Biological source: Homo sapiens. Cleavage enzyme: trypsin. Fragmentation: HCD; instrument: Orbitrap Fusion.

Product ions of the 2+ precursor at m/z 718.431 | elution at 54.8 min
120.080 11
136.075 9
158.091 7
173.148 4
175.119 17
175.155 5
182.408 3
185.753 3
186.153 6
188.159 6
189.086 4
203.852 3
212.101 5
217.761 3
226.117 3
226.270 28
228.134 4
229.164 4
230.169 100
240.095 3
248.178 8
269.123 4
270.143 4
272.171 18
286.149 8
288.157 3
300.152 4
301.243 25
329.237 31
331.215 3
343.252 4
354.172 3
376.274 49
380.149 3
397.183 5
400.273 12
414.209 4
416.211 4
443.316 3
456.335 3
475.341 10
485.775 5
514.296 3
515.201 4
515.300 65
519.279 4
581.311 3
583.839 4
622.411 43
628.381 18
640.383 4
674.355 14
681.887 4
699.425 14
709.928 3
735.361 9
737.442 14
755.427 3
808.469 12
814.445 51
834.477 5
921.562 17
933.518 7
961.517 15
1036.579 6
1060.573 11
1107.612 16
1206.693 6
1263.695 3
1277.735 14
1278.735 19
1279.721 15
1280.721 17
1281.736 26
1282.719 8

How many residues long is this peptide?
Length: 9 residues.

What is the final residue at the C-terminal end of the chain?
Lysine, written K.

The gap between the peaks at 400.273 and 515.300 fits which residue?
The peaks are 115.027 apart, matching aspartate (D) with residue mass 115.027.

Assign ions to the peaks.
  376.27 y1 +K(+229.16)
  475.34 y2 +V
  622.41 y3 +F
  737.44 y4 +D
  808.47 y5 +A
  921.56 y6 +L
  1036.58 y7 +D
  1107.61 y8 +A
  329.24 b1 +(+229.16)-V
  400.27 b2 +A
  515.30 b3 +D
  628.38 b4 +L
  699.43 b5 +A
  814.45 b6 +D
  961.52 b7 +F
  1060.57 b8 +V
  301.24 a1
  933.52 a7
  709.93 prec-NH3^2+
  300.15 int(ADL)
  120.08 F immonium
  230.17 intact tag

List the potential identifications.
1) (+229.16)-VADLADFVK(+229.16), 99%

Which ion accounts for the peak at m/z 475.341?
The peak at m/z 475.341 is y2: the last 2 residues (VK), charge 1+.